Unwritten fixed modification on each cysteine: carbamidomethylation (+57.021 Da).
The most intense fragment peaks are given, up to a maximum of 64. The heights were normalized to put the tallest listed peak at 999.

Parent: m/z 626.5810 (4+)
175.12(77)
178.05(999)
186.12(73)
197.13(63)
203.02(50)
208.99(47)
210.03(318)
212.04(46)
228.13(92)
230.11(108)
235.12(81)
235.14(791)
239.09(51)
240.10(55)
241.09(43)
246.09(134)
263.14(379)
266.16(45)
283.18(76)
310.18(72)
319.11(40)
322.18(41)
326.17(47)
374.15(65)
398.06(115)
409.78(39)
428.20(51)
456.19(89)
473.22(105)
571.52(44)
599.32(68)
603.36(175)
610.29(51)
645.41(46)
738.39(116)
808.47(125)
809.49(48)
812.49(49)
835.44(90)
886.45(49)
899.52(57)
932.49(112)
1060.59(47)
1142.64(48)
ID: VYVGAMNVPVEFHKPHVAAFYK, 90%
Monoisotopic mass: 2502.2882 Da
Precursor error: +2.7 ppm
Bond coverage: 6 of 21
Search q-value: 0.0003
Residues the ladder does not order: V1-Y2, V3-H13, H16-V17, A18-F20, Y21-K22
Peak labels: [(310.18, "y2"), (599.32, "y5"), (835.44, "y7"), (932.49, "y8"), (1060.59, "y9"), (263.14, "b2"), (235.14, "a2"), (228.13, "VGA internal"), (326.17, "PVE internal"), (374.15, "GAMN internal"), (610.29, "PVEFH internal"), (738.39, "PVEFHK internal")]

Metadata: Organisms in this study: Leishmania tarentolae and Trypanosoma cruzi cruzi. Peptides were generated by digestion with trypsin. The instrument used was Q Exactive.